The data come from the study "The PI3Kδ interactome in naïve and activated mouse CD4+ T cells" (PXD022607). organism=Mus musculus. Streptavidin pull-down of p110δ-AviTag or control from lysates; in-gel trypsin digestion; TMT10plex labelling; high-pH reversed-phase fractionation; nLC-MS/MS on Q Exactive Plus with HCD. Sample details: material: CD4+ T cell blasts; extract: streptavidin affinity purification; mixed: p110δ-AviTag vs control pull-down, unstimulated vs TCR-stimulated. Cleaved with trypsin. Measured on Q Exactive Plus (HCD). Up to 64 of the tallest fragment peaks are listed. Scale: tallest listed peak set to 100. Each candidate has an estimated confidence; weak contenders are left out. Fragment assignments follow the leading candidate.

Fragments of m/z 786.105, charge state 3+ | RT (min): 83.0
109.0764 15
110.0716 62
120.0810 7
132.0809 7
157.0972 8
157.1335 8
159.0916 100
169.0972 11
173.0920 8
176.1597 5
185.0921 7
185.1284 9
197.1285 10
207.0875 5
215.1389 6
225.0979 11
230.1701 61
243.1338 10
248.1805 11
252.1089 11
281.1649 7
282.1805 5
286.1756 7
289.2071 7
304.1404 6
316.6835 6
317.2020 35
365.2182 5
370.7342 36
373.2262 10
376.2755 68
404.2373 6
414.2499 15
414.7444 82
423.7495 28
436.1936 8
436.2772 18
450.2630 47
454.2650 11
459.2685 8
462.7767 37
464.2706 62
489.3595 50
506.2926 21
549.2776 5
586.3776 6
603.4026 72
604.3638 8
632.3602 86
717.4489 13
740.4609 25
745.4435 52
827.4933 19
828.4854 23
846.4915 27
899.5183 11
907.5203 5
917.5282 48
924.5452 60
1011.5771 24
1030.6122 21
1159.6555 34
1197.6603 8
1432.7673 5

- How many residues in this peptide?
  It has 17 residues.

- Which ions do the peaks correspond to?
  y(1) at 376.2755; y(2) at 489.3595; y(3) at 603.4026; y(4) at 740.4609; y(4)^2 at 370.7342; y(5) at 827.4933; y(5)^2 at 414.2499; y(6) at 924.5452; y(6)^2 at 462.7767; y(7) at 1011.5771; y(7)^2 at 506.2926; y(8) at 1197.6603; b(1) at 317.2020; b(2) at 464.2706; b(4) at 632.3602; b(5) at 745.4435; b(6) at 846.4915; b(7) at 917.5282; b(8) at 1030.6122; b(9) at 1159.6555; b(11) at 1432.7673; y(3)-17 at 586.3776; y(6)-17 at 907.5203; y(6)-17^2 at 454.2650; b(6)-18 at 828.4854; b(7)-18 at 899.5183; a(1) at 289.2071; a(2) at 436.2772; a(4) at 604.3638; a(5) at 717.4489; int. SP-28 at 157.0972; int. AI-28 at 157.1335; int. PA at 169.0972; int. TA at 173.0920; int. SP at 185.0921; int. AI at 185.1284; int. IT-18 at 197.1285; int. SH-18 at 207.0875; int. IT at 215.1389; int. SH at 225.0979; int. LE at 243.1338; int. HN at 252.1089; int. PAI at 282.1805; int. AIT at 286.1756; int. PSHN at 436.1936; int. PSHNL at 549.2776; immonium H at 110.0716; immonium F at 120.0810; immonium W at 159.0916; whole tag at 230.1701

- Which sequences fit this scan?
  (tmt)-SFPAITALEWSPSHNLK(tmt)
Estimated confidence: secure

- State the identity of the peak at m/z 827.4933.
  At m/z 827.4933: y(5), corresponding to the last 5 residues (SHNLK), charge 1+.